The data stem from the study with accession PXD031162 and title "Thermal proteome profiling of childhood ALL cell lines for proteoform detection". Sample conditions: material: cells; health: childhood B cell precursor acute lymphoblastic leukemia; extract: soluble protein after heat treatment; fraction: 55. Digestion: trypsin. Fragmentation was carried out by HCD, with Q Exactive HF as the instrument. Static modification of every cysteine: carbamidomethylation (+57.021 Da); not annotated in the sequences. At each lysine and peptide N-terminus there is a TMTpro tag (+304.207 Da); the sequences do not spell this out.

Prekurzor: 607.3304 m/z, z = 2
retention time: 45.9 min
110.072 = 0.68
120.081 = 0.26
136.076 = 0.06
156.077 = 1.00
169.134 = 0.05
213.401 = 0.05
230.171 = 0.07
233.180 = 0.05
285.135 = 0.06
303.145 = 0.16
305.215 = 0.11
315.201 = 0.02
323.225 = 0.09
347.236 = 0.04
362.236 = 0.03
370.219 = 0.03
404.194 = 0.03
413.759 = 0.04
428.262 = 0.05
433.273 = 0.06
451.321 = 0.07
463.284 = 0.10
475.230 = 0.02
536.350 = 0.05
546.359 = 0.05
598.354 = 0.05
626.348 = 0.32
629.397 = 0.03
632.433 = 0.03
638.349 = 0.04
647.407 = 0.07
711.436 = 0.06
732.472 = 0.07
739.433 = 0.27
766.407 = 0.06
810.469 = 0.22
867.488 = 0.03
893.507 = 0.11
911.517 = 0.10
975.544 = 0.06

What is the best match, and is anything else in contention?
1. GTYLATFH (99%)

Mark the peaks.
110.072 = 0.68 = Imm-H
120.081 = 0.26 = Imm-F
136.076 = 0.06 = Imm-Y
156.077 = 1.00 = y_1
169.134 = 0.05 = none
213.401 = 0.05 = none
230.171 = 0.07 = none
233.180 = 0.05 = none
285.135 = 0.06 = y_2-H2O
303.145 = 0.16 = y_2
305.215 = 0.11 = intact tag
315.201 = 0.02 = none
323.225 = 0.09 = none
347.236 = 0.04 = none
362.236 = 0.03 = b_1
370.219 = 0.03 = none
404.194 = 0.03 = y_3
413.759 = 0.04 = none
428.262 = 0.05 = none
433.273 = 0.06 = none
451.321 = 0.07 = none
463.284 = 0.10 = b_2
475.230 = 0.02 = y_4
536.350 = 0.05 = none
546.359 = 0.05 = none
598.354 = 0.05 = a_3
626.348 = 0.32 = b_3
629.397 = 0.03 = none
632.433 = 0.03 = none
638.349 = 0.04 = none
647.407 = 0.07 = none
711.436 = 0.06 = a_4
732.472 = 0.07 = none
739.433 = 0.27 = b_4
766.407 = 0.06 = none
810.469 = 0.22 = b_5
867.488 = 0.03 = none
893.507 = 0.11 = b_6-H2O
911.517 = 0.10 = b_6
975.544 = 0.06 = none

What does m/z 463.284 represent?
m/z 463.284 = b_2; the first 2 residues (GT), charge 1+.

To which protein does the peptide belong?
Eukaryotic translation initiation factor 3 subunit B (EIF3B, P55884), residues 346 to 353.